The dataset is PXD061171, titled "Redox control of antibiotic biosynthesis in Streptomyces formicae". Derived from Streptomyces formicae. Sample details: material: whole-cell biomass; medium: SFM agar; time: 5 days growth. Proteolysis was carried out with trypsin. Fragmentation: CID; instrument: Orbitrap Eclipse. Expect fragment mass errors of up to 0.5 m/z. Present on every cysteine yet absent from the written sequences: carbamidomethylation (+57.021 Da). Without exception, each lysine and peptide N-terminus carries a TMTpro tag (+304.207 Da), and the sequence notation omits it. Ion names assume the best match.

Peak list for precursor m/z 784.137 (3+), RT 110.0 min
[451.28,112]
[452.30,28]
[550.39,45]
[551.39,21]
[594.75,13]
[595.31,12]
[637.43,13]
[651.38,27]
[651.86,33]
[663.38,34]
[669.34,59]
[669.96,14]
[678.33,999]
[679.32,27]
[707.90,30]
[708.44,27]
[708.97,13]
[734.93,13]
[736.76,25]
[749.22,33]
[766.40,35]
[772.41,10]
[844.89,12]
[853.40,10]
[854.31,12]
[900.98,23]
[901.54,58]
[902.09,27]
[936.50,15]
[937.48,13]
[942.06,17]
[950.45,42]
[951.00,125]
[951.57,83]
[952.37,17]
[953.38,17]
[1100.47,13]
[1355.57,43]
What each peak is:
951.00: b16^2+
451.28: y1
550.39: y2
663.38: y3
707.90: b11^2+
452.30: y1 isotope
651.38: b10^2+
900.98: b15^2+
551.39: y2 isotope
Top hit: GLLSPGDMLLLGTDLVK
Confidence in the match: good, 90%
Monoisotopic mass: 2349.3839 Da; Bonds covered: 5 of 16; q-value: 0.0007; Source protein: Histidine N-alpha-methyltransferase (egtD, A0A291QLZ0); Taxon: Streptomyces formicae; Measured neutral mass: 2349.389 Da; Residues the ladder does not order: G1-L10, G12-D14